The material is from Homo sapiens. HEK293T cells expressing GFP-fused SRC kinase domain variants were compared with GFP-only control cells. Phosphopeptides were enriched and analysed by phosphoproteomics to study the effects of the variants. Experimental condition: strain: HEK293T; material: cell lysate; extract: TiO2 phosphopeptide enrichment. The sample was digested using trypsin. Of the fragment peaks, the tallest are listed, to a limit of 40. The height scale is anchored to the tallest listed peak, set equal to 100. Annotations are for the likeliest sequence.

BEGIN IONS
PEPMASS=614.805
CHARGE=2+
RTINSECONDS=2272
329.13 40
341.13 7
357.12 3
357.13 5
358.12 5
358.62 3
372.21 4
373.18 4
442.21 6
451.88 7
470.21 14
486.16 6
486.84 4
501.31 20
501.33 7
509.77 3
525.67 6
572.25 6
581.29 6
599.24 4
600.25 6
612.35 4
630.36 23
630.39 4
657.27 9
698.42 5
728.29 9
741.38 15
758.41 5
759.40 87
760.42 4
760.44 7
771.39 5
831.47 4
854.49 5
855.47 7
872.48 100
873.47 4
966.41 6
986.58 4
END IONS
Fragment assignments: {"329.13": "a2", "357.12": "b2", "442.21": "a3", "470.21": "b3", "501.31": "y4", "599.24": "b4", "612.35": "y5-H2O", "630.36": "y5", "728.29": "b5", "741.38": "y6-H2O", "759.40": "y6", "854.49": "y7-H2O", "855.47": "y7-NH3", "872.48": "y7"}
Suggested sequence: Y(+79.97)IIEELNVR (prob. 0.95)
Modifications: phosphorylation on Y1; Chemical formula: C52H86N13O19P; Calculated mass: 1227.5901 Da; Bonds covered: 4 of 8; Protein: Isoleucine--tRNA ligase, cytoplasmic (IARS1, P41252); Residues whose order the peaks leave open: Y1-I2, L6-R9